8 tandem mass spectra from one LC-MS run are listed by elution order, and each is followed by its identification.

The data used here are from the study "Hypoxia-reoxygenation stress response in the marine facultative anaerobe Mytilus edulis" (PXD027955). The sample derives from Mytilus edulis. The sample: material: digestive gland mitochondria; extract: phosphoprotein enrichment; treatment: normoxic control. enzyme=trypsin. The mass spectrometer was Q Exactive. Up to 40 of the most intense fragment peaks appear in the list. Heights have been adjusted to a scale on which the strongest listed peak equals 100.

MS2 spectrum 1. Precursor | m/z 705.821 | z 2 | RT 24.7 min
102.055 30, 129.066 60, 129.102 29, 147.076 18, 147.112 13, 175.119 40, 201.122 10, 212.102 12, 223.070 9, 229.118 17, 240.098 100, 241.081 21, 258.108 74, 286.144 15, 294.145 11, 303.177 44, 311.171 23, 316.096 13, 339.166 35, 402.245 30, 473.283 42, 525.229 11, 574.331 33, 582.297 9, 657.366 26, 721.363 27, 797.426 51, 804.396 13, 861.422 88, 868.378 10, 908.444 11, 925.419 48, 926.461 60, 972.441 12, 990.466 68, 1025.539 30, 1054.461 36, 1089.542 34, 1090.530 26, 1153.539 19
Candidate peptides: {"EQVEGM[Oxidation]M[Oxidation]TAVQR": "high"}
PTMs: oxidation on M6 and oxidation on M7
Monoisotopic mass: 1409.6279 Da
Share of listed intensity explained: 64%
Protein match: PMPCB (MEDL_52818, A0A8S3U3K4)
Precursor neutral mass: 1409.627 Da
Identified fragments:
175.119  y_1
303.177  y_2
402.245  y_3
473.283  y_4
574.331  y_5
721.363  y_6
925.419  y_8
1054.461  y_9
1153.539  y_10
258.108  b_2
657.366  y_6-CH4SO
861.422  y_8-CH4SO
990.466  y_9-CH4SO
240.098  b_2-H2O
241.081  b_2-NH3
339.166  b_3-H2O
525.229  b_5-H2O
102.055  a_1
201.122  int(VE-CO)
229.118  int(VE)

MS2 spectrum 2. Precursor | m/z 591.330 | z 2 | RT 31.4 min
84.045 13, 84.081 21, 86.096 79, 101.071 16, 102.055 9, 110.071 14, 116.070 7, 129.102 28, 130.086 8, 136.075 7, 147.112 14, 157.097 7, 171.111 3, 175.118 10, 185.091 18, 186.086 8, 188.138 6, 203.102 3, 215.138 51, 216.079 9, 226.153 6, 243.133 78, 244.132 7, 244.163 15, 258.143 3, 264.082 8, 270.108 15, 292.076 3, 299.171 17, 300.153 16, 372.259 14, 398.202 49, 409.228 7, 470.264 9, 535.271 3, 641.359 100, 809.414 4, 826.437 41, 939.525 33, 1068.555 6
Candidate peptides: {"IEIGQPGDKPK": "high"}
PTMs: none
Monoisotopic mass: 1180.6452 Da
Share of listed intensity explained: 85%
Protein match: SLK (MEDL_49682, A0A8S3U181)
Precursor neutral mass: 1180.645 Da
Identified fragments:
147.112  y_1
244.163  y_2
372.259  y_3
641.359  y_6
826.437  y_8
939.525  y_9
470.264  y_9²⁺
1068.555  y_10
243.133  b_2
129.102  y_1-H2O
130.086  y_1-NH3
226.153  y_2-H2O
809.414  y_8-NH3
215.138  a_2
171.111  int(IG)
186.086  int(GQ)
270.108  int(PGD)
299.171  int(IGQ)
300.153  int(EIG)
398.202  int(PGDK)
84.045  immonium E-H2O
84.081  immonium K-NH3
86.096  immonium L/I
101.071  immonium Q
102.055  immonium E

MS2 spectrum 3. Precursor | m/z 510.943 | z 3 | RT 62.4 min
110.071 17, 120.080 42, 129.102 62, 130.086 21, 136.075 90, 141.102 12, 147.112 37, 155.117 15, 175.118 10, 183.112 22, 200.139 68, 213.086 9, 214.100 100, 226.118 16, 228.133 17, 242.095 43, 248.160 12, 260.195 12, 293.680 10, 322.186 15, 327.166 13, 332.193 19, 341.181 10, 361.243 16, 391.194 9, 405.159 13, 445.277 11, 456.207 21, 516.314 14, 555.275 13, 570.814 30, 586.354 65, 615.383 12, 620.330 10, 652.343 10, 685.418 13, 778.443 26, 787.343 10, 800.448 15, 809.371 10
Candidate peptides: {"NLYPDKDVPQTLK": "high"}
PTMs: none
Monoisotopic mass: 1529.8090 Da
Share of listed intensity explained: 58%
Protein match: Eukaryotic translation initiation factor 3 subunit E,Eukaryotic translation initiation factor 3 subunit E-B,Eukaryotic translation initiation factor 3 subunit E-A (MEDL_37333, A0A8S3T0L3)
Precursor neutral mass: 1529.807 Da
Identified fragments:
147.112  y_1
260.195  y_2
361.243  y_3
586.354  y_5
293.680  y_5²⁺
685.418  y_6
800.448  y_7
570.814  y_10²⁺
652.343  y_11²⁺
228.133  b_2
391.194  b_3
129.102  y_1-H2O
130.086  y_1-NH3
200.139  a_2
213.086  int(PD)
226.118  int(PQ)
327.166  int(PQT)
341.181  int(PDK)
456.207  int(PDKD)
555.275  int(PDKDV)
136.075  immonium Y

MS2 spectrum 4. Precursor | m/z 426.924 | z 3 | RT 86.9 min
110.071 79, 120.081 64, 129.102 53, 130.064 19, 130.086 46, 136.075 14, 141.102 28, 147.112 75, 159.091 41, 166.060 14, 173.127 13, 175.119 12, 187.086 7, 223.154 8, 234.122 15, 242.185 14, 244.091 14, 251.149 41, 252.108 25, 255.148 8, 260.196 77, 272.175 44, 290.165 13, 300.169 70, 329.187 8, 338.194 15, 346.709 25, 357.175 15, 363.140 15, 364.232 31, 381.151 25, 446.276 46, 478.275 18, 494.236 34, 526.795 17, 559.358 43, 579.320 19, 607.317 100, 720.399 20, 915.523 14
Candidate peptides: {"LLHNEILWLK": "high"}
PTMs: none
Monoisotopic mass: 1277.7496 Da
Share of listed intensity explained: 80%
Precursor neutral mass: 1277.750 Da
Identified fragments:
147.112  y_1
260.196  y_2
446.276  y_3
559.358  y_4
915.523  y_7
526.795  y_8²⁺
364.232  b_3
478.275  b_4
607.317  b_5
720.399  b_6
129.102  y_1-H2O
130.086  y_1-NH3
242.185  y_2-H2O
579.320  a_5
223.154  int(LH-CO)
244.091  int(NE)
251.149  int(LH)
252.108  int(HN)
272.175  int(LW-CO)
300.169  int(LW)
357.175  int(NEI)
363.140  int(HNE-H2O)
381.151  int(HNE)
494.236  int(LHNE)
110.071  immonium H
159.091  immonium W

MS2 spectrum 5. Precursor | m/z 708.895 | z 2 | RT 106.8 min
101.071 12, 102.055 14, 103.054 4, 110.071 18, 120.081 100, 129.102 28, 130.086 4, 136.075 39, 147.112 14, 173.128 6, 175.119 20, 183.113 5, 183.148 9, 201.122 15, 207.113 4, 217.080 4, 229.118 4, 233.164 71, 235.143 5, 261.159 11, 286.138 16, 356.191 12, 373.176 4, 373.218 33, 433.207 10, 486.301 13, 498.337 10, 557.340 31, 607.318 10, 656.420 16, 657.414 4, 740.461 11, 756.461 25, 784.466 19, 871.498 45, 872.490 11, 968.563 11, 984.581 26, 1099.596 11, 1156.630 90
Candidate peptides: {"FIGDLSQVALPTR": "high"}
PTMs: none
Monoisotopic mass: 1415.7773 Da
Share of listed intensity explained: 68%
Precursor neutral mass: 1415.775 Da
Identified fragments:
175.119  y_1
373.218  y_3
486.301  y_4
557.340  y_5
784.466  y_7
871.498  y_8
984.581  y_9
1156.630  y_11
261.159  b_2
433.207  b_4
356.191  y_3-NH3
233.164  a_2
173.128  int(LS-CO)
183.113  int(LS-H2O)
201.122  int(LS)
229.118  int(DL)
286.138  int(IGD)
101.071  immonium Q
120.081  immonium F

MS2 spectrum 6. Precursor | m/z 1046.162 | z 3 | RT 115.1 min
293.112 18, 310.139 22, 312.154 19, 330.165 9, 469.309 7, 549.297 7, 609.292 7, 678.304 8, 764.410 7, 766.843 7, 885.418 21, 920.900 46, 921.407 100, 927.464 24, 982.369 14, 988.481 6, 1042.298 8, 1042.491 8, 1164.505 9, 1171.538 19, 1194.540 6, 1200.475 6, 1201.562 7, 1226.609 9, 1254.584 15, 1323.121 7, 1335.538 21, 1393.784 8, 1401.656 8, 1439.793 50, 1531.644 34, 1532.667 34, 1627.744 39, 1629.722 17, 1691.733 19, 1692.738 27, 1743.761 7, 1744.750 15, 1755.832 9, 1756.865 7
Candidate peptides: {"ETVYEIQFHAVKPEFM[Oxidation]EDYLNQFSR": "fairly high"}
PTMs: oxidation on M16
Monoisotopic mass: 3135.4648 Da
Share of listed intensity explained: 26%
Protein match: Protein NipSnap homolog 1,Protein NipSnap homolog 2,Protein NipSnap (MEDL_18451, A0A8S3R5M2)
Precursor neutral mass: 3135.464 Da
Identified fragments:
764.410  y_6
927.464  y_7
1042.491  y_8
1171.538  y_9
1691.733  y_13
1201.562  y_19²⁺
330.165  b_3
1627.744  y_13-CH4SO
1755.832  y_14-CH4SO
312.154  b_3-H2O
1692.738  y_13 13C

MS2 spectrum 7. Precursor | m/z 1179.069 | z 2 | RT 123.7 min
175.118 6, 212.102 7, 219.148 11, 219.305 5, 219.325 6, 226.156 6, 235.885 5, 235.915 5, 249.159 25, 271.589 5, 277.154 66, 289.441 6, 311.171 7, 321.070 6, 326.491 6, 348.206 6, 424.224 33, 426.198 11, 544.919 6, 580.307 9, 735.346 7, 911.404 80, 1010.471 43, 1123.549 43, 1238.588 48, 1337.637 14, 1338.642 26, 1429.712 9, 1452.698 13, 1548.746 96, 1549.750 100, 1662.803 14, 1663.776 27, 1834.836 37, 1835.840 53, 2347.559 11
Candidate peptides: {"LYFVGDNPNVDIVGC[Carbamidomethyl]NLYER": "high"}
PTMs: carbamidomethylation on C15
Monoisotopic mass: 2356.1158 Da
Share of listed intensity explained: 85%
Protein match: Haloacid dehalogenase-like hydrolase domain-containing 5 (MEDL_65606, A0A8S3VKH6)
Precursor neutral mass: 2356.123 Da
Identified fragments:
175.118  y_1
911.404  y_7
1010.471  y_8
1123.549  y_9
1238.588  y_10
1337.637  y_11
1548.746  y_13
1662.803  y_14
1834.836  y_16
277.154  b_2
424.224  b_3
580.307  b_5
1663.776  b_15
1429.712  b_13-NH3
249.159  a_2
212.102  int(NP)
311.171  int(PNV)
426.198  int(PNVD)
1549.750  y_13 13C
1835.840  y_16 13C

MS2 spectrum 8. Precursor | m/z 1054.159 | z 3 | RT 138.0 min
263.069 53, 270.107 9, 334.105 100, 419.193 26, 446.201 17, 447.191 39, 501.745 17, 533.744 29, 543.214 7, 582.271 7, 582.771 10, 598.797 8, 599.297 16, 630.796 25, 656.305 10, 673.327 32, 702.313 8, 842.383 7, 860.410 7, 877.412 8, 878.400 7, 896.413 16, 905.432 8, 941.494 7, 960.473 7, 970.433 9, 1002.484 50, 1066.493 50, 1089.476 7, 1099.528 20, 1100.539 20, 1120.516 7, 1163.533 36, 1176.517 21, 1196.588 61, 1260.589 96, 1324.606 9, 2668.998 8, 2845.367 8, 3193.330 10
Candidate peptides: {"M[Oxidation]DAIPGYQNIGFTESFLPPPPTYQDAM[Oxidation]K": "fairly high"}
PTMs: oxidation on M1 and oxidation on M27
Monoisotopic mass: 3159.4569 Da
Share of listed intensity explained: 70%
Precursor neutral mass: 3159.455 Da
Identified fragments:
533.744  y_9²⁺
1163.533  y_10
582.271  y_10²⁺
1260.589  y_11
630.796  y_11²⁺
263.069  b_2
334.105  b_3
447.191  b_4
905.432  y_8-CH4SO
1002.484  y_9-CH4SO
501.745  y_9-CH4SO²⁺
1196.588  y_11-CH4SO
598.797  y_11-CH4SO²⁺
270.107  b_3-CH4SO
419.193  a_4
446.201  int(PGYQ)
673.327  int(PGYQNI)
582.771  y_10²⁺ 13C